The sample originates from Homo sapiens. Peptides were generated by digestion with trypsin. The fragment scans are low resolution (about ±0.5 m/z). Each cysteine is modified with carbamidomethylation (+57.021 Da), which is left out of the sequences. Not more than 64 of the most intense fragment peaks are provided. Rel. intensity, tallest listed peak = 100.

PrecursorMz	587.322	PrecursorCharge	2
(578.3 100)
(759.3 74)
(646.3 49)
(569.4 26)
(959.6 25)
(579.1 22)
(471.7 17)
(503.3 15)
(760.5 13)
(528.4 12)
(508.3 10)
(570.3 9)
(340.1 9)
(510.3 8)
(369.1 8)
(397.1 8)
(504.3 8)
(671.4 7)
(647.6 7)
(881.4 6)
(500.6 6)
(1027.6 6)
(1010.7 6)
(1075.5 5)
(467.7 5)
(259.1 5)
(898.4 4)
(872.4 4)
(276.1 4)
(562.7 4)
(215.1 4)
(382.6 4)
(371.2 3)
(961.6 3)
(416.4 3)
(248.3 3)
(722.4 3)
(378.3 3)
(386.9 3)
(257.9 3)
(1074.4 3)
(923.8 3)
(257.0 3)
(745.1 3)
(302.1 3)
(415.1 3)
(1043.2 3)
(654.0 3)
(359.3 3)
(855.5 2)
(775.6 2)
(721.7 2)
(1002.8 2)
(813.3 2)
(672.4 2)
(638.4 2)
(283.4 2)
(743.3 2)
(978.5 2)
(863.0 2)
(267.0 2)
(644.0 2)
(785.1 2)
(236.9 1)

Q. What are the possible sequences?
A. VDSLLE[+14.0157]NLEK
Est. probability: 0.90
Other candidates: none

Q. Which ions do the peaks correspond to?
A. b2 = 215.1, y2-NH3 = 259.1, y2 = 276.1, b3 = 302.1, b4 = 415.1, y4 = 503.3, b5-H2O = 510.3, b5 = 528.4, precursor-H2O²⁺ = 578.3, y5 = 646.3, b6 = 671.4, b6 iso1 = 672.4, y6 = 759.3, y7-NH3 = 855.5, b8 = 898.4, y8 = 959.6, b9 = 1027.6

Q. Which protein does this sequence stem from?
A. Heterogeneous nuclear ribonucleoprotein C-like 1 (HNRNPCL1, O60812), residues 194 to 203 (not unique: other genes encoding it, 3).

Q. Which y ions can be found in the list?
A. y2, y4, y5, y6 and y8.

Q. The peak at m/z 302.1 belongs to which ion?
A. The annotation at m/z 302.1 is b3, which stands for the first 3 residues (VDS), charge 1+.